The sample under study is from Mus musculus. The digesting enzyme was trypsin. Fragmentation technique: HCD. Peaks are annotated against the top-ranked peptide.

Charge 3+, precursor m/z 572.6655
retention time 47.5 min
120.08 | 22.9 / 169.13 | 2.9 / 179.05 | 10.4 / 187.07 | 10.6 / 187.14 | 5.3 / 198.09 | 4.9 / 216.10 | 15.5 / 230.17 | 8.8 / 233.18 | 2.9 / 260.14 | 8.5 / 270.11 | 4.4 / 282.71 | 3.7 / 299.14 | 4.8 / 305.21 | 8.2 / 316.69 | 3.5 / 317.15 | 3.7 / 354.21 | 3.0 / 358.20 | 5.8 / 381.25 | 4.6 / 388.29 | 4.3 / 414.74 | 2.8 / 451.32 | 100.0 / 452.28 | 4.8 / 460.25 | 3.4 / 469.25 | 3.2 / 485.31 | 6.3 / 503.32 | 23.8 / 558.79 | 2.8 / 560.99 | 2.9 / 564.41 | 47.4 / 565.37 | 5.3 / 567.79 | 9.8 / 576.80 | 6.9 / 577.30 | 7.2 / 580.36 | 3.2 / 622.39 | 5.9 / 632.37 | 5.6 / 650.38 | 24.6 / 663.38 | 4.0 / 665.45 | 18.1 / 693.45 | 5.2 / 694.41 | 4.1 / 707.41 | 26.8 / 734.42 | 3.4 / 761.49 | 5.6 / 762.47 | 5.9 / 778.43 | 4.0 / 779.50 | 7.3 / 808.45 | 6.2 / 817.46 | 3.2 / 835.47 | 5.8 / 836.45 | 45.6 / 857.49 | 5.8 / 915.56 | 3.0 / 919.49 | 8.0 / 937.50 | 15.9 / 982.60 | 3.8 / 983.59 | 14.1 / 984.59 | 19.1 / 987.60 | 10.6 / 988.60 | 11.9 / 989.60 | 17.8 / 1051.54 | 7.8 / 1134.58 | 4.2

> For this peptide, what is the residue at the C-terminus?
Residue: lysine (K).

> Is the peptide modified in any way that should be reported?
Yes. Modification entry: a TMTpro tag on the N-terminus and a TMTpro tag on K10.

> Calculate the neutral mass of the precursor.
The neutral mass is 1714.975 Da, from (m/z − 1.00728) × 3.

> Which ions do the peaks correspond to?
451.32: y1, 564.41: y2, 282.71: y2(2+), 665.45: y3, 779.50: y4, 503.32: b2, 650.38: b3, 707.41: b4, 836.45: b5, 937.50: b6, 1051.54: b7, 761.49: y4-18, 762.47: y4-17, 381.25: y4-18(2+), 485.31: b2-18, 632.37: b3-18, 919.49: b6-18, 1134.58: b8-18, 622.39: a3, 808.45: a5, 187.07: internal GE, 198.09: internal TN-18, 216.10: internal TN, 299.14: internal TNT-18, 317.15: internal TNT, 120.08: immonium F, 305.21: whole tag

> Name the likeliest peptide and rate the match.
[TMTpro]-PTFGETNTLK[TMTpro] [99%]

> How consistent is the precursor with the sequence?
The calculated m/z is 572.6656, so the error is -0.2 ppm.

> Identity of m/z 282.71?
m/z 282.71 is identified as y2(2+), representing the last 2 residues (LK), charge 2+.

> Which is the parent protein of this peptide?
Inter-alpha-trypsin inhibitor heavy chain H5 (Itih5, Q8BJD1), residues 409 to 418.

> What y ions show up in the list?
y1, y2, y3 and y4.